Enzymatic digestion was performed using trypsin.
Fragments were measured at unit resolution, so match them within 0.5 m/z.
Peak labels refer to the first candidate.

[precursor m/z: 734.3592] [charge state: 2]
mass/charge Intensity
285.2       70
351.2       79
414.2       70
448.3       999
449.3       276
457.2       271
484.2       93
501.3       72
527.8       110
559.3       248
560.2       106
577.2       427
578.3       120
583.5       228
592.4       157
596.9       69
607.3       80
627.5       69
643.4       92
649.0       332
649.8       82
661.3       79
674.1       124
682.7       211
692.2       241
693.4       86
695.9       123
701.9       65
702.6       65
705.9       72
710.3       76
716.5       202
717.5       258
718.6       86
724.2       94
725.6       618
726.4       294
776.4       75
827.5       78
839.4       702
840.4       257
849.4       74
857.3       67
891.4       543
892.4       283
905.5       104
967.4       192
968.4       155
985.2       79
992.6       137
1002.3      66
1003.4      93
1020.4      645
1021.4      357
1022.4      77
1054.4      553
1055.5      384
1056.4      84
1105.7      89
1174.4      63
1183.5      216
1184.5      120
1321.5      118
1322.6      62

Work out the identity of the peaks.
m/z 351.2: y3 +GFK
m/z 448.3: y4 +P
m/z 577.2: y5 +E
m/z 692.2: y6 +D
m/z 839.4: y7 +F
m/z 967.4: y8 +K
m/z 1054.4: y9 +S
m/z 527.8: y9++
m/z 1183.5: y10 +E
m/z 592.4: y10++
m/z 649.0: y11++ +I
m/z 705.9: y12++ +N
m/z 285.2: b3 +GNI
m/z 414.2: b4 +E
m/z 501.3: b5 +S
m/z 776.4: b7 +KF
m/z 891.4: b8 +D
m/z 1020.4: b9 +E
m/z 1174.4: b11 +PG
m/z 1321.5: b12 +F
m/z 661.3: b12++
m/z 1002.3: b9-H2O
m/z 1003.4: b9-NH3
m/z 484.2: b5-NH3 or y8++
m/z 559.3: b10++ or y5-H2O
m/z 725.6: precursor-H2O++
m/z 449.3: y4 isotope
m/z 578.3: y5 isotope
m/z 693.4: y6 isotope
m/z 840.4: y7 isotope
m/z 892.4: b8 isotope
m/z 1021.4: b9 isotope
m/z 1055.5: y9 isotope
m/z 1184.5: y10 isotope
m/z 1322.6: b12 isotope

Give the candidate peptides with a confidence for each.
GNIESKFDEPGFK
ID confidence: 0.99

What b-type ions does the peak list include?
b3, b4, b5, b7, b8, b9, b11 and b12.